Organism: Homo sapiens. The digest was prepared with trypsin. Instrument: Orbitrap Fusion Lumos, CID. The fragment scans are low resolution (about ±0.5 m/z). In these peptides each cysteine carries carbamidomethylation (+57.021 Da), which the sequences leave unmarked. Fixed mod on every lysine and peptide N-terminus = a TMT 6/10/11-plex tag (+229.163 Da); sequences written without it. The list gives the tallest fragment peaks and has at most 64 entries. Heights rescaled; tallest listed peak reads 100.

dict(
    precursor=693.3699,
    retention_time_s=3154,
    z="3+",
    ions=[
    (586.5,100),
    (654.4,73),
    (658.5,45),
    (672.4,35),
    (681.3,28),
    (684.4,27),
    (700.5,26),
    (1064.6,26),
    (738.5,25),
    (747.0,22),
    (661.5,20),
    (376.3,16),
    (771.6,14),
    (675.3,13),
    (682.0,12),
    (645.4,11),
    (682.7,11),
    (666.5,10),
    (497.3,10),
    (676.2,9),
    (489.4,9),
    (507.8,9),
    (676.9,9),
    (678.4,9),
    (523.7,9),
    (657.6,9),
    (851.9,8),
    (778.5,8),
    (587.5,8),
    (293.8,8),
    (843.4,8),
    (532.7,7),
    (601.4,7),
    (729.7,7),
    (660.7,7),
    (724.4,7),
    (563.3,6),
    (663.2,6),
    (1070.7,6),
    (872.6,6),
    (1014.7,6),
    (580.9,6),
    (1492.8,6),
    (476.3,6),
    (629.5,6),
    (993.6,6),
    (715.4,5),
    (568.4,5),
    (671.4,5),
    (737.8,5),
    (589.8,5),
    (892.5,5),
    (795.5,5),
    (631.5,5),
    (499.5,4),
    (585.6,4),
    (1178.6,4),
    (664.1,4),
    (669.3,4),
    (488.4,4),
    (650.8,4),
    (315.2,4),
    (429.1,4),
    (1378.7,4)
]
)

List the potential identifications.
M[Oxidation]VSSQNTANEANPLK
Confidence in the match: 0.99
Runners-up: none found

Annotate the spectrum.
y3 = 586.5, b10^2 = 654.4, y4 = 700.5, b8 = 1064.6, b12^2 = 747.0, y1 = 376.3, y5 = 771.6, b10-H2O^2 = 645.4, b7^2 = 497.3, y2 = 489.4, y7^2 = 507.8, b8-H2O^2 = 523.7, b14^2 or y14^2 = 851.9, b5 = 778.5, y3 M+1 = 587.5, y3^2 = 293.8, b3 = 563.3, y7 = 1014.7, b9-H2O^2 = 580.9, b12 = 1492.8, b2 = 476.3, b7 = 993.6, y3-H2O = 568.4, b9^2 = 589.8, b6 = 892.5, b13^2 = 795.5, b9 = 1178.6, b7-H2O^2 = 488.4, b11 = 1378.7

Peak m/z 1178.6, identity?
The peak at m/z 1178.6 is b9: the first 9 residues (MVSSQNTAN), charge 1+.

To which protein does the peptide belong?
Transcription initiation factor TFIID subunit 9B (TAF9B, Q9HBM6), residues 225 to 239.